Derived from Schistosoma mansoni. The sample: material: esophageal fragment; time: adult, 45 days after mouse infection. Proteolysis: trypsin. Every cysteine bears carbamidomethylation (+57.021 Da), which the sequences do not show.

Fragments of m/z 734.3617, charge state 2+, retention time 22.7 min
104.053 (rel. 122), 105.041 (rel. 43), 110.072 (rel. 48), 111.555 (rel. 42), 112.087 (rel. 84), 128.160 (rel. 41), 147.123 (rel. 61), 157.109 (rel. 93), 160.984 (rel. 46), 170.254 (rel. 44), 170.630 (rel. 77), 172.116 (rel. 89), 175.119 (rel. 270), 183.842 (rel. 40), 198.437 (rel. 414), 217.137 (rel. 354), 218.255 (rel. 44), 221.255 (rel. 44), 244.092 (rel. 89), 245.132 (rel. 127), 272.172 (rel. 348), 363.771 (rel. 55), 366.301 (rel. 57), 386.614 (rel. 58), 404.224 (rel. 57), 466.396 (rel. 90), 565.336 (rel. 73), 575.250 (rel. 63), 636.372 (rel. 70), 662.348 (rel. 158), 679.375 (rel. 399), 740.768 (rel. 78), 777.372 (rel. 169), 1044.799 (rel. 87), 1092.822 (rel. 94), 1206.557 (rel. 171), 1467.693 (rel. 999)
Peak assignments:
- y1, 175.119
- y2, 272.172
- y4, 565.336
- y5, 679.375
- b2, 245.132
- b5, 575.250
- y1-18, 157.109
- y5-17, 662.348
- y6-17, 777.372
- y10-17, 1206.557
- a2, 217.137
- internal NE, 244.092
- Imm-M, 104.053
- Imm-H, 110.072
- Imm-R-17, 112.087
Call: MLSNEVDNHRPR [99%]
PTMs: none
Cleavages seen: 6 of 11
Species: Schistosoma mansoni
Measured neutral mass: 1466.709 Da
Stretches of unproven order: M1-L2, S3-E5, V6-D7, H9-R10